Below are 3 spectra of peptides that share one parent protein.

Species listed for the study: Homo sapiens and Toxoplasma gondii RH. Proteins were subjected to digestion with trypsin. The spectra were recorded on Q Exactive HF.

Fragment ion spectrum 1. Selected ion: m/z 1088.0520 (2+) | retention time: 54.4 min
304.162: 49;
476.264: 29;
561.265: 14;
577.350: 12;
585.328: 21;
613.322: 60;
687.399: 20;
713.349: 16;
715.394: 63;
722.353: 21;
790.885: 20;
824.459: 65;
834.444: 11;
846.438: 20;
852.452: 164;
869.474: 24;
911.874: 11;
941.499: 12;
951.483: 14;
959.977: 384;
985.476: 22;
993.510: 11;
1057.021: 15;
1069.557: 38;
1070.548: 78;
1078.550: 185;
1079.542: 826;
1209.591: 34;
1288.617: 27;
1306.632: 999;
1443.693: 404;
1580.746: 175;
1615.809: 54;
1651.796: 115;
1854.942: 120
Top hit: QKPGIAHHPESFSVVAADER
Estimated confidence: 99%
Peak assignments: y12 at 1306.632, parent-17^2 at 1079.542, y13 at 1443.693, y18^2 at 959.977, b10-17 at 1078.550, y14 at 1580.746, b8-17 at 852.452, b18-17 at 1854.942, y15 at 1651.796, b7-17 at 715.394, internal PGIAHH at 613.322, y2 at 304.162, y11 at 1209.591, internal PGIAH at 476.264, y12-18 at 1288.617, b8 at 869.474, y13^2 at 722.353, y14^2 at 790.885, y8 at 846.438, y13-18^2 at 713.349, y5 at 561.265, b6-18 at 577.350, b16-18^2 at 834.444, y9 at 993.510

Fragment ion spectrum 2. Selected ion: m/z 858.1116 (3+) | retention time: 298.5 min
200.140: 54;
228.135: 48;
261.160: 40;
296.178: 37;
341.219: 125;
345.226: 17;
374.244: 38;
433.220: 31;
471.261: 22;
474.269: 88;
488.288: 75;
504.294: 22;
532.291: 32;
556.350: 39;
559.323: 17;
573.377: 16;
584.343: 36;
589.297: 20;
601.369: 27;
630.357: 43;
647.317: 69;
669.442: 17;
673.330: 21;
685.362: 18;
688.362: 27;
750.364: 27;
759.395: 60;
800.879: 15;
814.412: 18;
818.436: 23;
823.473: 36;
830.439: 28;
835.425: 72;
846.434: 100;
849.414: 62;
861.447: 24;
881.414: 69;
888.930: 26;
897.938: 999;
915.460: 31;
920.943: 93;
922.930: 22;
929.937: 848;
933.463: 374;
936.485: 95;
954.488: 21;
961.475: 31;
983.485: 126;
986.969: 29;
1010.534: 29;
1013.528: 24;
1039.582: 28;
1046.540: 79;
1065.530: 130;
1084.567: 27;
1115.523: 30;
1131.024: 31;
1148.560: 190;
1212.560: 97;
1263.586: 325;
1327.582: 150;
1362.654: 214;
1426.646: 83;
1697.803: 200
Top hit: NLLFLLPPTHVDM(ox)ETFVDEIGR
Estimated confidence: 99%
Peak assignments: y16-64^2 at 897.938, y16^2 at 929.937, y11-64 at 1263.586, y12-64 at 1362.654, y10-64 at 1148.560, y11 at 1327.582, y9 at 1065.530, b3 at 341.219, y10 at 1212.560, y8 at 936.485, y16-18^2 at 920.943, y4 at 474.269, y12 at 1426.646, b4 at 488.288, y7 at 835.425, internal PPTHVD at 647.317, y15^2 at 881.414, y15-64^2 at 849.414, a2 at 200.140, b2 at 228.135, internal LLF at 374.244, b5-17 at 584.343, internal PPTHV at 532.291, internal PPTH at 433.220, b5 at 601.369, y6 at 688.362, b4-17 at 471.261, y5 at 589.297, y3 at 345.226, a5 at 573.377
Likely interfering peptide: KRADVDEFPGVAHLVSDEYEQISSEALEAAR (4+), giving y5 at 559.323, y6 at 630.357, b6 at 685.362, b7 at 814.412, y8 at 846.434, y9 at 933.463, b8 at 961.475

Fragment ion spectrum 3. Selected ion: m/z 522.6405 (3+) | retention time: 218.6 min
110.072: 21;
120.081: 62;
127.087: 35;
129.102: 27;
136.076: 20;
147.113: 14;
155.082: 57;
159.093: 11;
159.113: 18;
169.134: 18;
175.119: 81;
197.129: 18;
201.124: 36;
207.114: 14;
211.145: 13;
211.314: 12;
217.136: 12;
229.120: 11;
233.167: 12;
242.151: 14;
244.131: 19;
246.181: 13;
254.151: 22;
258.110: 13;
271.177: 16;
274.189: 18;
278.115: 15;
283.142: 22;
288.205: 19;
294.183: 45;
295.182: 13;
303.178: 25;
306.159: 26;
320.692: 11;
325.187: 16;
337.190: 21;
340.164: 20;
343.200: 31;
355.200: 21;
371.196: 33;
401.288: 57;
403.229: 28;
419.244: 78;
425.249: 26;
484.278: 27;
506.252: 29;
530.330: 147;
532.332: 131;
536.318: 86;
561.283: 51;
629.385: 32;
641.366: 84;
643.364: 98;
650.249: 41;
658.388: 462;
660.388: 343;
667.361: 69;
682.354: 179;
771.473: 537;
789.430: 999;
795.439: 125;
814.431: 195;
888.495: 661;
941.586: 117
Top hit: DKVPGQGIIQEILR
Estimated confidence: 99%
Peak assignments: y6 at 771.473, y5 at 658.388, b7 at 682.354, y4 at 530.330, b8 at 795.439, y8 at 941.586, y5-17 at 641.366, y1 at 175.119, y3 at 401.288, internal IQE at 371.196, b3 at 343.200, internal IIQE at 484.278, internal PGQ at 283.142, internal VPG at 254.151, internal PGQG at 340.164, b2 at 244.131, y2 at 288.205, y2-17 at 271.177, b3-18 at 325.187, y5-18^2 at 320.692

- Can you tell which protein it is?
  Rhoptry protein 4 (ROP4, Q5Y808, Toxoplasma gondii).

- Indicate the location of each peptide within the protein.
  DKVPGQGIIQEILR (201-214), QKPGIAHHPESFSVVAADER (215-234), NLLFLLPPTHVDMETFVDEIGR (358-379).

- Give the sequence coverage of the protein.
  Coverage 10% (56/578 residues).